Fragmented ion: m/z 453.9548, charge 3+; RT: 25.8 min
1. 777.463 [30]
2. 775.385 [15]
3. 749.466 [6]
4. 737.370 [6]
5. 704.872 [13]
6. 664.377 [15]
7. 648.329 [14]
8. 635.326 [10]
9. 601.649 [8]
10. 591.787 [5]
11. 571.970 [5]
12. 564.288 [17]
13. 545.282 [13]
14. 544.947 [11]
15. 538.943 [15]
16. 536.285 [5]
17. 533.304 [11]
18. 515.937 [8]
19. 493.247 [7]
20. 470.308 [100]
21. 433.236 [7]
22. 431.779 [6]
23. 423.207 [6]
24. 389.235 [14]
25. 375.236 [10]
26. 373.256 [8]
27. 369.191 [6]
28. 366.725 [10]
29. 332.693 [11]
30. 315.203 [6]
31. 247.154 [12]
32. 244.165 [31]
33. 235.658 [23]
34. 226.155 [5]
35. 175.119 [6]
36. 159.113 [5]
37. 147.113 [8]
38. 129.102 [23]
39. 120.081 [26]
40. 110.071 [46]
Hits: {"LKGHLDLIPVVR": "fairly high, 90%"}
Modified residues: none; Error: +2.0 ppm; Matched intensity: 44%; Backbone bonds with an ion: 5 of 11; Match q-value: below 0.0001; Source protein: Glycosyl transferase group 1 (Amuc_0442, B2UNG8); Location: 204-215; Protein's organism: Akkermansia muciniphila; Observed mass: 1358.843 Da; Order taken from the database: L1-D6
Peaks accounted for: 110.071 imm H | 175.119 y1 | 235.658 y4^2+ | 332.693 b6^2+ | 373.256 y3 | 389.235 b7^2+ | 470.308 y4 | 664.377 b6 | 749.466 a7 | 777.463 b7

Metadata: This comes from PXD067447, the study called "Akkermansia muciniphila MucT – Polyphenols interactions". The sample originates from Akkermansia muciniphila ATCC BAA-835. Conditions of this sample: strain: MucT (ATCC BAA-835); material: cells; medium: basal medium; treatment: vehicle control; time: 12 h. For digestion, trypsin was used. Run on Orbitrap Exploris 480, fragmented with HCD.